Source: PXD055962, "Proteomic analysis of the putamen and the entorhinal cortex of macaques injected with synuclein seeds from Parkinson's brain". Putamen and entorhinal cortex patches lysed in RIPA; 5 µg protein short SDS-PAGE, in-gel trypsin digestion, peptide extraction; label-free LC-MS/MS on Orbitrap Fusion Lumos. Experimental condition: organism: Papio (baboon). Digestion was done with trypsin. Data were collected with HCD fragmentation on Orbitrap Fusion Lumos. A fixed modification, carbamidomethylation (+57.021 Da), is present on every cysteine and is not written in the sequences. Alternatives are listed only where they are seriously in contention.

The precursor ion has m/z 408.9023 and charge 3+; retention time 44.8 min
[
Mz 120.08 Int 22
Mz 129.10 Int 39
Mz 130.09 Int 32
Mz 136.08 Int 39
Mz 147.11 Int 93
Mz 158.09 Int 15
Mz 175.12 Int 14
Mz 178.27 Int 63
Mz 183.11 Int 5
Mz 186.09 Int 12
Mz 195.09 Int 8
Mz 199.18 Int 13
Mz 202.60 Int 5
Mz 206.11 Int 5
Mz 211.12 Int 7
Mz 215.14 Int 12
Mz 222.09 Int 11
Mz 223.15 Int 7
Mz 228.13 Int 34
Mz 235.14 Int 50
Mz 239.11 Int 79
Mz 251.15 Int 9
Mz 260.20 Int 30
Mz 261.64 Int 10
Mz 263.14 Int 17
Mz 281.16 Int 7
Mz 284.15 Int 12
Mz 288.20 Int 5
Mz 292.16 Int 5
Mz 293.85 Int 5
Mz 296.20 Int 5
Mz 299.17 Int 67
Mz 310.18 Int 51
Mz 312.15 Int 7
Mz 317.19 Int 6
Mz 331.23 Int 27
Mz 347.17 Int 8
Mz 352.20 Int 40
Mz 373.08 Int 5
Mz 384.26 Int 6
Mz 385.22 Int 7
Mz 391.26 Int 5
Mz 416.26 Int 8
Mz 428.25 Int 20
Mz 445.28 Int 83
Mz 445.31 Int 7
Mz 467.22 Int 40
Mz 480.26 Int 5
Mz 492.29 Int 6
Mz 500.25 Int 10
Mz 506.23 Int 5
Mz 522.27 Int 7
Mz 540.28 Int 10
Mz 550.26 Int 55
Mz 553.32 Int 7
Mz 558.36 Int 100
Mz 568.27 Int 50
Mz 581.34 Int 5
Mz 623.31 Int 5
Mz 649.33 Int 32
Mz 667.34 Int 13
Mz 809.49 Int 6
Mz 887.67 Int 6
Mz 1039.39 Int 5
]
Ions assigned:
147.11,y1+ +K
260.20,y2+ +L
331.23,y3+ +A
445.28,y4+ +N
558.36,y5+ +I
239.11,b2+ +TH
352.20,b3+ +I
467.22,b4+ +D
568.27,b5+ +T
667.34,b6+ +V
129.10,y1-H2O+
130.09,y1-NH3+
428.25,y4-NH3+
553.32,y10-H2O++
550.26,b5-H2O+
649.33,b6-H2O+
211.12,a2+
540.28,a5+
158.09,internal NA-CO
186.09,internal NA
223.15,internal HI-CO
228.13,internal IN
251.15,internal HI
299.17,internal INA
Putative peptide: THIDTVINALK
Certainty: 0.99
Next best: none
Modified residues: none
Formula: C54H93N15O17
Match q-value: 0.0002
From protein: AP-2 complex subunit alpha (AP2A1, A0A2I3LTA7)